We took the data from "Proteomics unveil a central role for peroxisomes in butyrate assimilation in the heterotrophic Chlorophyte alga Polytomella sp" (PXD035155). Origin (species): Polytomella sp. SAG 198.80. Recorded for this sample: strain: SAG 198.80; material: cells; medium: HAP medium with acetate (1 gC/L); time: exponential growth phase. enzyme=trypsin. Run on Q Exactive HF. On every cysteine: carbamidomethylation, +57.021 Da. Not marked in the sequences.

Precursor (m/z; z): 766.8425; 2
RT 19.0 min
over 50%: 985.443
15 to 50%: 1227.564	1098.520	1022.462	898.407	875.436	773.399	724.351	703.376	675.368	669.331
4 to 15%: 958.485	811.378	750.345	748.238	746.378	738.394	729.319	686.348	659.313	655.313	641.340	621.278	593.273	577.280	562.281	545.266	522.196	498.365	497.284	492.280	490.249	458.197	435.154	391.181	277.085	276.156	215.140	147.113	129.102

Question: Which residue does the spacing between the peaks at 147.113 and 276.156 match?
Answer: They sit 129.043 apart, and that matches glutamate (E) (residue mass 129.043).

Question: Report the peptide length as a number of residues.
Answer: The peptide is 14 residues long.

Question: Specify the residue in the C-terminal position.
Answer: It is lysine (K).

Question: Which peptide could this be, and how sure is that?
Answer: ASM(+15.99)ELSSSFSVDEK
Confidence in the match: very high, 99%

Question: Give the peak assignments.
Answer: y1 at 147.11, y2 at 276.16, y3 at 391.18, y4 at 490.25, y5 at 577.28, y6 at 724.35, y7 at 811.38, y8 at 898.41, y9 at 985.44, y10 at 1098.52, y11 at 1227.56, b4 at 435.15, y1-H2O at 129.10, M(+15.99)E internal at 277.09

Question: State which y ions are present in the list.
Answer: y1, y2, y3, y4, y5, y6, y7, y8, y9, y10 and y11.

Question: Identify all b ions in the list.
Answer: b4.